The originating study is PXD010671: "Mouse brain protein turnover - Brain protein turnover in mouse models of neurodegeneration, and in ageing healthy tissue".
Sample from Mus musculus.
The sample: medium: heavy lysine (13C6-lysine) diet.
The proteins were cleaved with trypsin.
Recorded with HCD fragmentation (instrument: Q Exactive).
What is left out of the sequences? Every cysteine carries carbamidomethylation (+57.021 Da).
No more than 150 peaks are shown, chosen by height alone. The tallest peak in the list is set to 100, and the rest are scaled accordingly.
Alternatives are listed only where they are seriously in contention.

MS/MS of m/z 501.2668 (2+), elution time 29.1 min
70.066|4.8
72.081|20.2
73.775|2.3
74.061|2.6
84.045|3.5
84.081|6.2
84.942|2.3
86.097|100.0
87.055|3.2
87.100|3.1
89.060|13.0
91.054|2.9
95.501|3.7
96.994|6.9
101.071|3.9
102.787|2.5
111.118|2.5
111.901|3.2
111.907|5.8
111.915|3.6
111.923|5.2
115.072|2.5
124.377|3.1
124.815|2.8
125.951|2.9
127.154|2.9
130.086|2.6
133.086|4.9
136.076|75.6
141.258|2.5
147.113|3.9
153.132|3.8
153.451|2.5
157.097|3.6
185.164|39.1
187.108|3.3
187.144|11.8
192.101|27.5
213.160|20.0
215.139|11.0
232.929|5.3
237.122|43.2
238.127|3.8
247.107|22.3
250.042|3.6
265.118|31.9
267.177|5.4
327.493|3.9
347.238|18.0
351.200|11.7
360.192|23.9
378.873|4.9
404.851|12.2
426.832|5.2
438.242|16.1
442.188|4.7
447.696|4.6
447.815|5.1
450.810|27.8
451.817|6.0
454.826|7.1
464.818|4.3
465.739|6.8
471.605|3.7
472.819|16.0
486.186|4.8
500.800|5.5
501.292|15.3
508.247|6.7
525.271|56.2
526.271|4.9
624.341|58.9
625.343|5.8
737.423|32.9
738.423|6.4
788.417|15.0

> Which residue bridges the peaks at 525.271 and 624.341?
A residue mass of 99.068, that of valine (V), matches the observed gap of 99.070.

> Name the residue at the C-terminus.
Lysine, K.

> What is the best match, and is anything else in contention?
YTIVSGNNK(+6.02)
Est. probability: 99%

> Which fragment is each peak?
[(153.132, "y1"), (267.177, "y2"), (438.242, "y4"), (525.271, "y5"), (624.341, "y6"), (737.423, "y7"), (265.118, "b2"), (508.247, "y5-NH3"), (247.107, "b2-H2O"), (360.192, "b3-H2O"), (237.122, "a2"), (185.164, "int. IV-CO"), (187.108, "int. VS"), (187.144, "int. TI-CO"), (213.160, "int. IV"), (215.139, "int. TI"), (72.081, "V immonium"), (74.061, "T immonium"), (86.097, "L/I immonium"), (87.055, "N immonium"), (136.076, "Y immonium"), (87.100, "L/I immonium 13C"), (238.127, "a2 13C"), (526.271, "y5 13C"), (625.343, "y6 13C"), (738.423, "y7 13C")]

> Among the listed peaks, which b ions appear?
b2.